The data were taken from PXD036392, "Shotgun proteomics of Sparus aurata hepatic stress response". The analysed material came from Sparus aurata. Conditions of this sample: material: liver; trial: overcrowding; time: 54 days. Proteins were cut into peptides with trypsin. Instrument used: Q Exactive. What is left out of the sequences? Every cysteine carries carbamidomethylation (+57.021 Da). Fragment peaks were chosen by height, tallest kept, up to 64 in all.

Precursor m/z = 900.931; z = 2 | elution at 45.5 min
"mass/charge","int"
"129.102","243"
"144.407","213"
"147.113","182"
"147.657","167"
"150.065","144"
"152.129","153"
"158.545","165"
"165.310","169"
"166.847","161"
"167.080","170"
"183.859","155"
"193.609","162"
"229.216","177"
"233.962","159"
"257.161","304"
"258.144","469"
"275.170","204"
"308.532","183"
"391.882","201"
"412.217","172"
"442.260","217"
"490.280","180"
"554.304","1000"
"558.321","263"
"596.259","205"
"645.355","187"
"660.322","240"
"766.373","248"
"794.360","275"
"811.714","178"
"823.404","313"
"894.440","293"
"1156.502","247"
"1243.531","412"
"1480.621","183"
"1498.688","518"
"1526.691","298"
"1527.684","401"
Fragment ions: y1-H2O = 129.102, y1 = 147.113, y2-H2O = 257.161, y2-NH3 = 258.144, y2 = 275.170, int(PSVQ) = 412.217, y5 = 558.321, y6 = 645.355, b10 = 1156.502, b11 = 1243.531, a14 = 1498.688, b14 = 1526.691, b14 iso1 = 1527.684
Interpretation: FAGPYDRGEYSPSVQK - 0.90
Mods: none; Elemental formula: C81H117N21O26; Bond coverage: 4 of 15; Residues whose order the peaks leave open: F1-Y10, P12-V14